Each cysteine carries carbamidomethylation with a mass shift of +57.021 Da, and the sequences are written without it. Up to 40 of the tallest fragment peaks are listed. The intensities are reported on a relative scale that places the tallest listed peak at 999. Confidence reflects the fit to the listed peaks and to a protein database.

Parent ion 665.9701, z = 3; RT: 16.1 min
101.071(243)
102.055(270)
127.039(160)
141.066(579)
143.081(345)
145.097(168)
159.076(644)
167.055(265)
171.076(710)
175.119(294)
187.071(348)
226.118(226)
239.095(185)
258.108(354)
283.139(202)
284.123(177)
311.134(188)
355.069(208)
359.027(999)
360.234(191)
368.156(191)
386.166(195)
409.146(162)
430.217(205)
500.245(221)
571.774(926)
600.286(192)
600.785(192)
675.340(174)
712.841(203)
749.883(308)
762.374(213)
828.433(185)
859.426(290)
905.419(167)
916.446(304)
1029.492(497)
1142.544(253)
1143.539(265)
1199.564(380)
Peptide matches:
#1 GEP[Oxidation]GSAGPQGP[Oxidation]P[Oxidation]GPSGEEGKR	0.65
Precursor neutral mass: 1994.888 Da
Peak labels: y1 175.119 | y3 360.234 | y6 675.340 | y7 762.374 | y8 859.426 | y8++ 430.217 | y9 916.446 | y10 1029.492 | y11 1142.544 | y11++ 571.774 | y12 1199.564 | y12++ 600.286 | y14++ 712.841 | y19++ 905.419 | b2 187.071 | a2 159.076 | int. P[Oxidation]G-CO 143.081 | int. P[Oxidation]G 171.076 | int. PQ 226.118 | int. P[Oxidation]GS 258.108 | int. GPQ 283.139 | int. GP[Oxidation]P[Oxidation] 284.123 | int. P[Oxidation]GSAG 386.166 | Q immonium 101.071 | E immonium 102.055 | y12++ isotope 600.785 | y11 isotope 1143.539

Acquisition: Origin (species): Homo sapiens. Recorded for this sample: material: normal palmar fascia explant tissue; clinical group: normal (carpal tunnel surgery control). The digest was prepared with trypsin. Data acquired on Q Exactive.